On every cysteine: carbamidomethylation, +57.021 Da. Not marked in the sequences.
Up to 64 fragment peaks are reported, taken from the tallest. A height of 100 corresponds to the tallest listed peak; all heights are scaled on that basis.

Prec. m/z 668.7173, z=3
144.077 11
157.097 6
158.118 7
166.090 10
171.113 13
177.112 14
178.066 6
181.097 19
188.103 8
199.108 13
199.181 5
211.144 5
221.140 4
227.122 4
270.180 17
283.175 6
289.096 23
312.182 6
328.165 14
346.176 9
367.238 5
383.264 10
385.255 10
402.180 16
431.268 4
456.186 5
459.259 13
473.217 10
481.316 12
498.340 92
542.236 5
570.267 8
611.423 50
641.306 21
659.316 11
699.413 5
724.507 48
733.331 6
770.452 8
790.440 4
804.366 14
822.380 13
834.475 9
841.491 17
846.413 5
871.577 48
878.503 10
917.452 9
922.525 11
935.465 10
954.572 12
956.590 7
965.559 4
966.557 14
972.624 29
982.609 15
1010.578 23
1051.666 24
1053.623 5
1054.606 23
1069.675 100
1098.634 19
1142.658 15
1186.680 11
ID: CQLASVYLPTFLIPLRL (confidence 0.99)
Modified residues: only the fixed ones; Elemental formula: C95H154N22O23S; Monoisotopic mass: 2003.1278 Da; Precursor mass error: +1.1 ppm; Share of listed intensity explained: 63%; Cleavages seen: 11 of 16; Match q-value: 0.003; Protein: Efficient mitochondria targeting-associated protein 19 (EMA19, Q12155); Residues: 142-158
Assignments: 171.113 -> PT-CO internal | 181.097 -> PT-H2O internal | 199.108 -> PT internal | 211.144 -> LP internal | 289.096 -> b2 | 328.165 -> PTF-H2O internal | 346.176 -> PTF internal | 402.180 -> b3 | 456.186 -> b4-NH3 | 459.259 -> LPTF internal | 473.217 -> b4 | 481.316 -> y4-NH3 | 498.340 -> y4 | 542.236 -> b5-H2O | 611.423 -> y5 | 641.306 -> b6-H2O | 659.316 -> b6 | 724.507 -> y6 | 804.366 -> b7-H2O | 822.380 -> b7 | 871.577 -> y7 | 917.452 -> b8-H2O | 935.465 -> b8 | 972.624 -> y8 | 1051.666 -> y9-H2O | 1069.675 -> y9

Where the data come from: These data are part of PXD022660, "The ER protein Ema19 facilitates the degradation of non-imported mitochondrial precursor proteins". The study's record names Chlamydomonas reinhardtii and Saccharomyces cerevisiae. Yeast grown in full glucose medium, glass-bead lysis, GFP-Trap pull-down, on-bead trypsin digest, C18 stage tips; 30 cm C18 column, 90 min gradient, Q Exactive HF, data-dependent top15 HCD. Sample details: material: cell lysate; medium: full medium with 2% glucose; extract: GFP-Trap co-immunoprecipitation, on-bead tryptic digest. The proteins had been digested by trypsin. The measurements were made on Q Exactive HF. Multiply charged fragments may be listed at their singly charged m/z, since the data were charge-deconvoluted.